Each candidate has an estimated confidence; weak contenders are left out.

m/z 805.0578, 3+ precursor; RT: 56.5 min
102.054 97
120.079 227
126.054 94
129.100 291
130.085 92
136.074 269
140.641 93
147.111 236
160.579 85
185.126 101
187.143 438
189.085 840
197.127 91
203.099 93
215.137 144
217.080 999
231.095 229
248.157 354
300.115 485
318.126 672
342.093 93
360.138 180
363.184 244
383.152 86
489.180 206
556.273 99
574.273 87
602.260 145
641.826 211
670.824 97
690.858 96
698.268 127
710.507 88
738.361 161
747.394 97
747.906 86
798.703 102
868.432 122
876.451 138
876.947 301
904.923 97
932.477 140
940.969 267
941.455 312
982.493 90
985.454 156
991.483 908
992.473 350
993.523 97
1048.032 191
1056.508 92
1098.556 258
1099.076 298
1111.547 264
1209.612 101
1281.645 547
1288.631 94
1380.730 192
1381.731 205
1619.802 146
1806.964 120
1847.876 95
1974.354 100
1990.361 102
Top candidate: SETITEEELVGLMNKFVEDTK isolated at M+1 (good)
Mods: none
Elemental formula: C104H170N24O39S
Share of listed intensity explained: 71%
Bond coverage: 13 of 20
Source protein: Carbonyl reductase [NADPH] 1 (CBR1, P16152)
Protein positions: 160-180
Residues whose order the peaks leave open: S1-E2, G11-L12, M13-K15, F16-E18
What each peak is:
m/z 102.054: immonium E
m/z 120.079: immonium F
m/z 129.100: y(1)-H2O
m/z 130.085: y(1)-NH3
m/z 147.111: y(1)
m/z 187.143: int(TI-CO)
m/z 189.085: a(2)
m/z 197.127: int(TI-H2O)
m/z 203.099: int(ET-CO)
m/z 215.137: int(TI)
m/z 217.080: b(2)
m/z 231.095: int(ET)
m/z 248.157: y(2)
m/z 300.115: b(3)-H2O
m/z 318.126: b(3)
m/z 360.138: int(TEE)
m/z 363.184: y(3)
m/z 489.180: int(TEEE)
m/z 556.273: y(9)^2+
m/z 574.273: y(5)-NH3
m/z 690.858: y(12)^2+
m/z 738.361: y(6)
m/z 747.394: y(13)^2+
m/z 876.451: y(15)^2+
m/z 876.947: y(15)^2+ M+1
m/z 940.969: y(16)^2+
m/z 982.493: y(17)-H2O^2+
m/z 991.483: y(17)^2+
m/z 1048.032: y(18)^2+
m/z 1098.556: y(19)^2+
m/z 1111.547: y(9)
m/z 1281.645: y(11)
m/z 1380.730: y(12)
m/z 1381.731: y(12) M+1

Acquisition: In terms of species, the sample is from Homo sapiens. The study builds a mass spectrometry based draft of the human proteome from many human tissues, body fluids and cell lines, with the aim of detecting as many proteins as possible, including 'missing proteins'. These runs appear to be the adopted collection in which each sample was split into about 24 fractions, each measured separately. Digestion protease: trypsin. Fragmentation method: HCD.